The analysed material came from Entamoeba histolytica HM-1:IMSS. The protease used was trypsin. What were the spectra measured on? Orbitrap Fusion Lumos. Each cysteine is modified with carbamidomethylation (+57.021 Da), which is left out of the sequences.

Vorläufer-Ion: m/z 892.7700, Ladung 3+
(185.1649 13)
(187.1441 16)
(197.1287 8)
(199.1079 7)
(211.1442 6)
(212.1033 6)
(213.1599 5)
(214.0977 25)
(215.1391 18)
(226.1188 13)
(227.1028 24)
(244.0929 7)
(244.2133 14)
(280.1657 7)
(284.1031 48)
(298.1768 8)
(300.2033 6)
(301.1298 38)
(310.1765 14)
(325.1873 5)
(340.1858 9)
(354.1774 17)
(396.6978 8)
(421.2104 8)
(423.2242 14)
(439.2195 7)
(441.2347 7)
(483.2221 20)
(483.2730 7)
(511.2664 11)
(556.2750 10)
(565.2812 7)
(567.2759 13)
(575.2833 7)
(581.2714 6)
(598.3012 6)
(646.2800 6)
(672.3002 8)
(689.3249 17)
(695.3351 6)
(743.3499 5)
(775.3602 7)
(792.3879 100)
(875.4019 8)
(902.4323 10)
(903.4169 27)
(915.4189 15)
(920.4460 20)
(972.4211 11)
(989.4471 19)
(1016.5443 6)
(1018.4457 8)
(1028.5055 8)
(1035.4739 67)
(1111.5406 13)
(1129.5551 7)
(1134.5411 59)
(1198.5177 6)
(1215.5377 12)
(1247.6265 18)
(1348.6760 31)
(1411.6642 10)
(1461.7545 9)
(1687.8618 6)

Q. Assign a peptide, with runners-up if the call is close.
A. WNPLSYNNPEITLVDQPQQEYK
Reliability: 99%
Runners-up: none in contention

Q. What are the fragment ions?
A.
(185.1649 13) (LV-CO internal)
(187.1441 16) (IT-CO internal)
(197.1287 8) (IT-H2O internal)
(199.1079 7) (PE-CO internal)
(211.1442 6) (PL internal)
(212.1033 6) (NP internal)
(213.1599 5) (LV internal)
(214.0977 25) (?)
(215.1391 18) (IT internal)
(226.1188 13) (QP internal)
(227.1028 24) (PE internal)
(244.0929 7) (DQ internal)
(244.2133 14) (?)
(280.1657 7) (PLS-H2O internal)
(284.1031 48) (b2-NH3)
(298.1768 8) (PLS internal)
(300.2033 6) (?)
(301.1298 38) (b2)
(310.1765 14) (y2)
(325.1873 5) (NPL internal)
(340.1858 9) (PEI internal)
(354.1774 17) (QPQ internal)
(396.6978 8) (y6++)
(421.2104 8) (y3-H2O)
(423.2242 14) (?)
(439.2195 7) (y3)
(441.2347 7) (PEIT internal)
(483.2221 20) (PQQE internal)
(483.2730 7) (a4)
(511.2664 11) (b4)
(556.2750 10) (?)
(565.2812 7) (?)
(567.2759 13) (y4)
(575.2833 7) (PLSYN internal)
(581.2714 6) (b5-NH3)
(598.3012 6) (b5)
(646.2800 6) (PQQEY internal)
(672.3002 8) (?)
(689.3249 17) (PLSYNN internal)
(695.3351 6) (y5)
(743.3499 5) (b6-H2O)
(775.3602 7) (y6-NH3)
(792.3879 100) (y6)
(875.4019 8) (b7)
(902.4323 10) (y7-H2O)
(903.4169 27) (y7-NH3)
(915.4189 15) (?)
(920.4460 20) (y7)
(972.4211 11) (b8-NH3)
(989.4471 19) (b8)
(1016.5443 6) (?)
(1018.4457 8) (y8-NH3)
(1028.5055 8) (?)
(1035.4739 67) (y8)
(1111.5406 13) (?)
(1129.5551 7) (?)
(1134.5411 59) (y9)
(1198.5177 6) (b10-NH3)
(1215.5377 12) (b10)
(1247.6265 18) (y10)
(1348.6760 31) (y11)
(1411.6642 10) (b12-H2O)
(1461.7545 9) (y12)
(1687.8618 6) (y14)

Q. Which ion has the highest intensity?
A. Identity of m/z 792.3879: y6 - the last 6 residues (PQQEYK), charge 1+.

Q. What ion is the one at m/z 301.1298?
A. m/z 301.1298 represents b2, namely the first 2 residues (WN), charge 1+.